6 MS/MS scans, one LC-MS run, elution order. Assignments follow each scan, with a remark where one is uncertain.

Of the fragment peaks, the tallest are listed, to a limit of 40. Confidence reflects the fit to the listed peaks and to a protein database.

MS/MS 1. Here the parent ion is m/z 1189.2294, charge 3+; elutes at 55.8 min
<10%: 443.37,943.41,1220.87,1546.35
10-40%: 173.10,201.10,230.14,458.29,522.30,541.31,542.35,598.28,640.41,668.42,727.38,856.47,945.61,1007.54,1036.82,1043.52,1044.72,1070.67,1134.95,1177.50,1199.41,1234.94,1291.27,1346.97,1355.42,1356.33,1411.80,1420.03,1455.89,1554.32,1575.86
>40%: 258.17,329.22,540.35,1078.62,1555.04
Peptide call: AEQEPTAEQLAQIAAENEEDEHSVNYKPPAQK as its M+1 isotope
Probability correct: 0.80
Alternatives: AEQEPTAEQLAQIAAEN[Deamidated]EEDEHSVNYKPPAQK 0.10
The 1 Da shift has two readings: isotope or deamidation.
Marked peaks for the first candidate:
m/z 443.37: y4
m/z 540.35: y5
m/z 668.42: y6
m/z 945.61: y8
m/z 943.41: y16^2+
m/z 1007.54: y17^2+
m/z 1078.62: y19^2+
m/z 1199.41: y21^2+
m/z 1234.94: y22^2+
m/z 1291.27: y23^2+
m/z 1355.42: y24^2+
m/z 1420.03: y25^2+
m/z 1554.32: y28^2+
m/z 1036.82: y28^3+
m/z 201.10: b2
m/z 329.22: b3
m/z 458.29: b4
m/z 727.38: b7
m/z 856.47: b8
m/z 258.17: y2-17
m/z 522.30: y5-18
m/z 173.10: a2
m/z 541.31: y5 isotope

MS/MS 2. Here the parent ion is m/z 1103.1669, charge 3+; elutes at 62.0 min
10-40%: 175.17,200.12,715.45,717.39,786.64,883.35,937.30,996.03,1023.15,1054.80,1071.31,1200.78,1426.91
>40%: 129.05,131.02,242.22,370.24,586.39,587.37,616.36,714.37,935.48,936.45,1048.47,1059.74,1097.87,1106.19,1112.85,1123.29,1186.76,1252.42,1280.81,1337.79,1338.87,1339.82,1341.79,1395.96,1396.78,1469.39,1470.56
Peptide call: IQQFDDGGSDEEDIWEEKHIAFTPESQR as its M+1 isotope
Probability correct: 0.90
Marked peaks:
m/z 175.17: y1
m/z 616.36: y5
m/z 717.39: y6
m/z 935.48: y8
m/z 1048.47: y9
m/z 786.64: y13^2+
m/z 1252.42: y21^2+
m/z 1280.81: y22^2+
m/z 1395.96: y24^2+
m/z 1469.39: y25^2+
m/z 242.22: b2
m/z 370.24: b3
m/z 1186.76: b20^2+
m/z 936.45: y8 isotope

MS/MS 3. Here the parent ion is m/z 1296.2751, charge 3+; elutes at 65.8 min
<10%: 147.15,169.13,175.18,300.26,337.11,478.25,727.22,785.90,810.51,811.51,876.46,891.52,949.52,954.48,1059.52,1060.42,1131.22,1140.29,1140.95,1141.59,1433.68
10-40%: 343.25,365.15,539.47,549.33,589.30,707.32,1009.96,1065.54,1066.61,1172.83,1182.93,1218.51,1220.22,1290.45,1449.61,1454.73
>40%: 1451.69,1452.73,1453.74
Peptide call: VLQHAASNKLFEGENEHLSSMNNYLSETYQEFR as its M+1 isotope
Probability correct: 0.45
Alternatives: VLQHAASNKLFEGEN[Deamidated]EHLSSMNNYLSETYQEFR 0.15; VLQHAASNKLFEGENEHLSSMN[Deamidated]NYLSETYQEFR 0.15
Marked peaks for the first candidate:
m/z 175.18: y1
m/z 1059.52: y8
m/z 1449.61: y11
m/z 891.52: y14^2+
m/z 478.25: b4
m/z 549.33: b5
m/z 707.32: b7
m/z 949.52: b9
m/z 1009.96: b18^2+
m/z 954.48: y7-18
m/z 1172.83: y19-18^2+ or y9
m/z 1182.93: y30^3+ or b31-18^3+

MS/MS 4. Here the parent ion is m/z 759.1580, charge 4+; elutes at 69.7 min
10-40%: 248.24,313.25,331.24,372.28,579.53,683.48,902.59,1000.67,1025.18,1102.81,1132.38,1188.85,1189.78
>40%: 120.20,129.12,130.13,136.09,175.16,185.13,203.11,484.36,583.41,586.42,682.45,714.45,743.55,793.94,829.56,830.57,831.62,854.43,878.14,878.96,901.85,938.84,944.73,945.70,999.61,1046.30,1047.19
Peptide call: TTQAAAIIDHERIALGNEEGLFVVHVTK as its M+1 isotope
Probability correct: 0.70
Alternatives: TTQAAAIIDHERIALGN[Deamidated]EEGLFVVHVTK 0.10
The 1 Da shift has two readings: isotope or deamidation.
Marked peaks for the first candidate:
m/z 248.24: y2
m/z 484.36: y4
m/z 583.41: y5
m/z 682.45: y6
m/z 829.56: y7
m/z 999.61: y9
m/z 1132.38: y20^2+
m/z 1188.85: y21^2+
m/z 878.14: y24^3+
m/z 901.85: y25^3+
m/z 203.11: b2
m/z 331.24: b3
m/z 1046.30: b20^2+
m/z 1102.81: b21^2+
m/z 129.12: y1-18
m/z 185.13: b2-18
m/z 175.16: a2
m/z 120.20: imm(F)
m/z 830.57: y7 isotope
m/z 1000.67: y9 isotope

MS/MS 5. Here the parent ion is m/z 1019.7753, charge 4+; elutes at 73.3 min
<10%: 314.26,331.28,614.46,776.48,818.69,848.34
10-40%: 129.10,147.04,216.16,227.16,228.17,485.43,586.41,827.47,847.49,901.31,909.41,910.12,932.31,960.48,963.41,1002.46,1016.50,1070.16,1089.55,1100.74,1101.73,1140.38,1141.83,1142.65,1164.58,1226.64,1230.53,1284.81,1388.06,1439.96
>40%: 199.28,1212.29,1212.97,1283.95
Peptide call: LLSQPISQHGQLANFLQAHEHLSWLHEINSQELEK as its M+1 isotope
Probability correct: 0.70
Alternatives: LLSQPISQHGQLAN[Deamidated]FLQAHEHLSWLHEINSQELEK 0.05
The 1 Da shift has two readings: isotope or deamidation.
Marked peaks for the first candidate:
m/z 147.04: y1
m/z 847.49: y7
m/z 960.48: y8
m/z 1089.55: y9
m/z 1226.64: y10
m/z 1100.74: y18^2+
m/z 1164.58: y19^2+
m/z 1070.16: y27^3+
m/z 1283.95: y33^3+
m/z 227.16: b2
m/z 314.26: b3
m/z 129.10: y1-18
m/z 199.28: a2
m/z 1212.29: y31^3+ or y20-18^2+

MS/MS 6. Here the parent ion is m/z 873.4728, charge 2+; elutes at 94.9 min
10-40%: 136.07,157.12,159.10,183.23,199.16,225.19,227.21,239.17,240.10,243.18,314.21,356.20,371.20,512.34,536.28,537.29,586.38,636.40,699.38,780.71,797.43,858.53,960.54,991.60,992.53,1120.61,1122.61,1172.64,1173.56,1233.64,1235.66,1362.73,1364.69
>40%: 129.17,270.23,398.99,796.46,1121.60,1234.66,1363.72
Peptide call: GVLLEIEDLQVNQ[Deamidated]FK
Probability correct: 0.50
Alternatives: GVLLEIEDLQVN[Deamidated]QFK 0.40
Too few site-determining ions to place the modification firmly.
Marked peaks for the first candidate:
m/z 537.29: y4
m/z 636.40: y5
m/z 992.53: y8
m/z 1121.60: y9
m/z 1234.66: y10
m/z 1363.72: y11
m/z 157.12: b2
m/z 270.23: b3
m/z 512.34: b5
m/z 129.17: a2
m/z 1122.61: y9 isotope
m/z 1235.66: y10 isotope
m/z 1364.69: y11 isotope

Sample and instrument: Derived from Homo sapiens. Sample conditions: strain: HEK; material: cell lysate; extract: GFP-Trap immunoprecipitation, on-bead trypsin/LysC digest; time: 2 days after transfection. Proteolytic enzyme: trypsin. MS/MS on Orbitrap Fusion, fragmentation by HCD. Fragment m/z values are accurate only to about 0.5.